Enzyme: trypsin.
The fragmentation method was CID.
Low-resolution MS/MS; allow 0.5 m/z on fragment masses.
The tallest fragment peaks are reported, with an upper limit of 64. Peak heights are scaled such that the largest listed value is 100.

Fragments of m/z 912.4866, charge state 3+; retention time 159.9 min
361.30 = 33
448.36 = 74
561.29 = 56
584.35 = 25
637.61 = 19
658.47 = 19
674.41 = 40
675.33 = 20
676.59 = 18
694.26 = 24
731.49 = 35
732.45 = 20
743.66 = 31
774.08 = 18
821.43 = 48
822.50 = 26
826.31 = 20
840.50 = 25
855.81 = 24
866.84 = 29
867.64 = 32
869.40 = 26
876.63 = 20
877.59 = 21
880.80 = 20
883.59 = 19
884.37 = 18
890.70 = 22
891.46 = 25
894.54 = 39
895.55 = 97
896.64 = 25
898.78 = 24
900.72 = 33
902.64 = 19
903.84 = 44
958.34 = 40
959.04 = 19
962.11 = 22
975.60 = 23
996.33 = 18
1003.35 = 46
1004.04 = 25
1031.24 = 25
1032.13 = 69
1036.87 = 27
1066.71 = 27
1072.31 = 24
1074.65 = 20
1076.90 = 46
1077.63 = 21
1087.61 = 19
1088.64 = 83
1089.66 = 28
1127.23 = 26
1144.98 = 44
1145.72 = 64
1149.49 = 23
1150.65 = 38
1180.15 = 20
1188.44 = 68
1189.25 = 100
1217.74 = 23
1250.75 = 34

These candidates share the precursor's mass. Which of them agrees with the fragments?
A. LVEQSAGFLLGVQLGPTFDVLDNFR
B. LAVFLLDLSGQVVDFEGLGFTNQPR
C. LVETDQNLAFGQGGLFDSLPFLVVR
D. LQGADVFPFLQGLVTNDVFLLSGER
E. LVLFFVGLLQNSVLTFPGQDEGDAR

LQGADVFPFLQGLVTNDVFLLSGER, candidate D. Totals of matched b and y ions: 2 for A, 0 for B, 4 for C, 14 for D and 2 for E.

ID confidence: near certain
Matched peaks: 361.30 = y3; 448.36 = y4; 561.29 = y5; 584.35 = b6; 637.61 = b12^2; 674.41 = y6; 675.33 = y6 13C; 694.26 = b13^2; 731.49 = b7; 732.45 = b7 13C; 743.66 = b14^2; 821.43 = y7; 822.50 = y7 13C; 958.34 = b18^2; 975.60 = b9; 1003.35 = y18^2; 1076.90 = y19^2; 1088.64 = b10; 1089.66 = b10 13C; 1144.98 = b21^2; 1188.44 = b22^2; 1250.75 = y11